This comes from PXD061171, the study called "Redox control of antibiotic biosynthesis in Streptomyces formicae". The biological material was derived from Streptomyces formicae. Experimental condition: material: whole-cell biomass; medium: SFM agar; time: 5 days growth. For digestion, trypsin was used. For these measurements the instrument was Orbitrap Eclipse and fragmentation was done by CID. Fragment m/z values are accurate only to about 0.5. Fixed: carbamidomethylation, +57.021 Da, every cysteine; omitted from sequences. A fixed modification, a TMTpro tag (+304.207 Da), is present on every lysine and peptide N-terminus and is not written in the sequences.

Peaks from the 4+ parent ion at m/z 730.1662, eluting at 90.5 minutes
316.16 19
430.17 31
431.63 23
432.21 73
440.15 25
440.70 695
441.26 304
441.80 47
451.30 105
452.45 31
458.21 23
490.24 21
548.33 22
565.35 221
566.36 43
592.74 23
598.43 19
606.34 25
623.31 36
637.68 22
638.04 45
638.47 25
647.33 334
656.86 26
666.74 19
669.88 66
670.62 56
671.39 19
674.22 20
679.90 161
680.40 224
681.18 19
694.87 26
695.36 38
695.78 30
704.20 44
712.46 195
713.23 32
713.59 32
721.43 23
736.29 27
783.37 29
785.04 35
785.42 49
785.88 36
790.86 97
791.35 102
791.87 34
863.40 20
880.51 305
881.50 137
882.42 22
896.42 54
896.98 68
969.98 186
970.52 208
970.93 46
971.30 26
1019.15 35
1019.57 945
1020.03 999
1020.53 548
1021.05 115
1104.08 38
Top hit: APLAGTVTSVEHIPGGFVPAFNK (90%)
Formula: C123[13C]14H215N29[15N]4O36; Calculated monoisotopic mass: 2916.6359 Da; Explained intensity: 42%; Cleavages seen: 7 of 22; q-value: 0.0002; Species: Streptomyces formicae; Residues whose order the peaks leave open: A1-I13, P14-F17
Fragment matches: 1020.03 = b18^2 | 440.70 = y5^2 | 880.51 = y5 | 565.35 = y2 | 970.52 = b17^2 | 712.46 = y3 | 881.50 = y5+i | 451.30 = y1 | 791.35 = b13^2 | 566.36 = y2+i | 695.36 = y3-17 | 452.45 = y1+i | 783.37 = y4 | 548.33 = y2-17